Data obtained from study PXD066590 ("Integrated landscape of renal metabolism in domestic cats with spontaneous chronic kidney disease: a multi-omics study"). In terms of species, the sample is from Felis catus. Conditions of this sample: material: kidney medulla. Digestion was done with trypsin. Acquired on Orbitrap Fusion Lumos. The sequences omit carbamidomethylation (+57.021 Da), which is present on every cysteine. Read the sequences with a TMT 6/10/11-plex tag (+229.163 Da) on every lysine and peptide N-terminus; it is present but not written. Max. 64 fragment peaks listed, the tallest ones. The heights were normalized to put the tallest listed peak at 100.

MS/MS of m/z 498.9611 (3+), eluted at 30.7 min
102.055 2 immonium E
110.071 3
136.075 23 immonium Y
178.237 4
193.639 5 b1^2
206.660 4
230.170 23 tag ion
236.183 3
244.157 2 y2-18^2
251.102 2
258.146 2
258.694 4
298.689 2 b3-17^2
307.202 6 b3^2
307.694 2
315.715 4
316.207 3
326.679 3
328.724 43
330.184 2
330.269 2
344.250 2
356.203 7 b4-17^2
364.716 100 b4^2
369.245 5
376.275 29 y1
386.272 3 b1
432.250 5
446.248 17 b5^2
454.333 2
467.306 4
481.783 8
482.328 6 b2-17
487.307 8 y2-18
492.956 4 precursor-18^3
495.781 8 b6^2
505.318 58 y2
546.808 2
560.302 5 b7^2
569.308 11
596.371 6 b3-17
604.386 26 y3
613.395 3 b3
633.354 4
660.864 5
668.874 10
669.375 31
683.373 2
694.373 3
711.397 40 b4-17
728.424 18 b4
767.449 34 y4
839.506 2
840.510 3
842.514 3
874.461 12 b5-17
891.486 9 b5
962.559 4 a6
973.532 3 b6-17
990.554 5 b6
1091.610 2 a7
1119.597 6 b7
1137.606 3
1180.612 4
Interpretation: RINDYVEK
Posterior probability: 99%
Other possibilities: n/a
Mods: only the fixed ones; Formula: C61[13C]8H113N15[15N]2O19; Precursor error: +0.5 ppm; Share of listed intensity explained: 72%; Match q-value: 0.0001; Species: Felis catus; Neutral mass: 1493.861 Da; Stretches of unproven order: I2-N3